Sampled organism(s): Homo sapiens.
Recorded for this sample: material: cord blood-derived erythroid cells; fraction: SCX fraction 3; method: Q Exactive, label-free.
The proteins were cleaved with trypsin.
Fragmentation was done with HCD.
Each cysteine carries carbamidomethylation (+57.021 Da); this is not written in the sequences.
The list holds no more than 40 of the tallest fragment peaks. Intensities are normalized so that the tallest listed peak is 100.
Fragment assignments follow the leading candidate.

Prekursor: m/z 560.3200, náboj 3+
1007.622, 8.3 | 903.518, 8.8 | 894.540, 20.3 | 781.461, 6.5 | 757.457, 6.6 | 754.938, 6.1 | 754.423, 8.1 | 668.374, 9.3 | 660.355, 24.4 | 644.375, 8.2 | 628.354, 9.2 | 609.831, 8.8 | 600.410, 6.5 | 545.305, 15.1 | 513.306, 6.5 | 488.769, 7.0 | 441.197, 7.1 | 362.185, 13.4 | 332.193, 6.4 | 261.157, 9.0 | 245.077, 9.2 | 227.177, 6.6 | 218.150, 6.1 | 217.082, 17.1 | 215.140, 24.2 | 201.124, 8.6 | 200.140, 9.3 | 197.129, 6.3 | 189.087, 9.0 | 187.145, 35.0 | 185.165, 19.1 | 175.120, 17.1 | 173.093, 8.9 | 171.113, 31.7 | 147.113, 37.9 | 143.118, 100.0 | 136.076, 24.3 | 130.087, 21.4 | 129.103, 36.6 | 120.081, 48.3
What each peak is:
143.118	a2
147.113	y1
129.103	y1-18
171.113	b2
130.087	y1-17
894.540	y8
200.140	y2-18
668.374	y6
201.124	y2-17
1007.622	y9
754.423	y14^2
513.306	y5-18
781.461	y7
218.150	y2
Top candidate: AVSEGNLLLLHEALAK as its M+1 isotope - medium or AVSEGN[+0.9840]LLLLHEALAK - very low
Deamidation and a 13C precursor both add about 1 Da.
From protein: PCI domain-containing protein 2 (PCID2, Q5JVF3)
Neutral mass: 1677.938 Da (M+1 peak)